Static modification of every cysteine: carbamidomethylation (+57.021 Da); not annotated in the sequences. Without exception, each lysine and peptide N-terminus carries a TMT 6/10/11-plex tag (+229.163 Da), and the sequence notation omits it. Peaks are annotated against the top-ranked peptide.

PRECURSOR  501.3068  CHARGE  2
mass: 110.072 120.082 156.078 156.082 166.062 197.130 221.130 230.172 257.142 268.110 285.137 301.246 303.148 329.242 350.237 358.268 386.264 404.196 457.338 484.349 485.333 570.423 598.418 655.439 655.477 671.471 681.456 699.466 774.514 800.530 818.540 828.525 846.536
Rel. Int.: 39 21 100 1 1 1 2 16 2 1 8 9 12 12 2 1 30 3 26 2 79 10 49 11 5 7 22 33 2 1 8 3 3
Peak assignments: 110.07 is Imm-H; 120.08 is Imm-F; 156.08 is y1; 230.17 is cleaved tag; 285.14 is y2-H2O; 301.25 is a1; 303.15 is y2; 329.24 is b1; 358.27 is a2; 386.26 is b2; 404.20 is y3; 457.34 is a3; 485.33 is b3; 570.42 is a4; 598.42 is b4; 671.47 is a5; 681.46 is b5-H2O; 699.47 is b5; 818.54 is a6; 828.53 is b6-H2O; 846.54 is b6
ID: VGVITFH
Chance of being right: 0.99
Modifications: only the fixed ones
Molecular formula: C45[13C]4H77N10[15N]O11
Calculated monoisotopic mass: 1000.5909 Da
Explained intensity: 94%
Bonds covered: 6 of 6
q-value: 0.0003
Organism: Desulfitobacterium hafniense
Peptide ends: one end was not made by the enzyme
Residues whose order the peaks leave open: none

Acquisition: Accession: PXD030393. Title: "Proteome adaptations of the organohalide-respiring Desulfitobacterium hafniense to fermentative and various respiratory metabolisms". The biological material was derived from Desulfitobacterium hafniense DCB-2. Digested with trypsin. Data were collected with HCD fragmentation on Orbitrap Fusion Lumos.